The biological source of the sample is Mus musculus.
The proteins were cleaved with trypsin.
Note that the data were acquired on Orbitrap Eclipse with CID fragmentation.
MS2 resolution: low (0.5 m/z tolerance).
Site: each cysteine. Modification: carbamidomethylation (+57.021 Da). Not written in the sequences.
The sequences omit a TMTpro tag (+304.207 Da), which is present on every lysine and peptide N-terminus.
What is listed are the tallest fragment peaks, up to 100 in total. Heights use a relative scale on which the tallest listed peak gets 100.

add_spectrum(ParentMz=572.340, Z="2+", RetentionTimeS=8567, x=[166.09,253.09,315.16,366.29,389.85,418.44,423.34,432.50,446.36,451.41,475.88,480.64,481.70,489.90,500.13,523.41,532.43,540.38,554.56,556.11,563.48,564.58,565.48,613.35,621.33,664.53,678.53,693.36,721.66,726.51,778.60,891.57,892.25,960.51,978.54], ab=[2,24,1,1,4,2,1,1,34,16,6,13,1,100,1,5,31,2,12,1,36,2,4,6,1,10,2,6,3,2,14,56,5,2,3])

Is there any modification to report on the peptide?
No, nothing to report.

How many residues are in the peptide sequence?
8 amino acid residues.

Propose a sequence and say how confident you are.
LFVGGLSF
Confidence: secure, 99%

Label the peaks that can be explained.
y2 253.09, y3 366.29, b1 418.44, y5 480.64, y5+i 481.70, prec-18(2+) 563.48, b2 565.48, b3 664.53, b4 721.66, y7 726.51, b5 778.60, b6 891.57, b7 978.54

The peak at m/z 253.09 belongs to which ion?
m/z 253.09 is due to y2, that is, the last 2 residues (SF), charge 1+.

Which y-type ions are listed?
y2, y3, y5 and y7.

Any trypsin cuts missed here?
None.